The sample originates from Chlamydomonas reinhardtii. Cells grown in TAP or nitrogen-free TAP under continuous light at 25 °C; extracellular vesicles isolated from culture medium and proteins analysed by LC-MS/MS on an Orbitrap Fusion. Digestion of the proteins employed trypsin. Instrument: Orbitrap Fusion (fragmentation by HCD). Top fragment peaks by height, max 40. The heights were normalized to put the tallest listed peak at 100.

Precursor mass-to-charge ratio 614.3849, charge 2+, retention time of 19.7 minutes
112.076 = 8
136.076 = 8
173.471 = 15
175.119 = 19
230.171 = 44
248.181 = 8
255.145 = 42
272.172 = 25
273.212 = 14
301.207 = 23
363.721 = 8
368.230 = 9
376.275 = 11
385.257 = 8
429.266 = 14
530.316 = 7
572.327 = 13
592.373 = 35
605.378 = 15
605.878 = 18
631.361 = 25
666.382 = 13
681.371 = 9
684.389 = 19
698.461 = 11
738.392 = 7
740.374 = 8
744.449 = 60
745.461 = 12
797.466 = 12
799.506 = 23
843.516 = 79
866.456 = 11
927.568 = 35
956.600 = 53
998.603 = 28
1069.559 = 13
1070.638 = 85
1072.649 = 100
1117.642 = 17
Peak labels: 175.119 y1 | 230.171 whole tag | 255.145 y2-NH3 | 272.172 y2 | 273.212 a1 | 301.207 b1 | 368.230 y3-NH3 | 385.257 y3 | 429.266 b2 | 530.316 b3 | 605.378 p-H2O(2+) | 605.878 p-NH3(2+) | 631.361 b4 | 698.461 y6 | 744.449 b5 | 799.506 y7 | 843.516 b6 | 927.568 y8 | 956.600 b7
Match: [TMT6plex]-AQTTLVLPR (0.99)
Chemical formula: C52[13C]4H99N14[15N]O15
Share of listed intensity explained: 54%
Cleavages seen: 8 of 8
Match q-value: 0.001
Protein: F5/8 type C domain-containing protein (CHLRE_11g467632v5, A0A2K3D7I5)
Protein positions: 1096-1104
Species: Chlamydomonas reinhardtii
Neutral mass: 1226.755 Da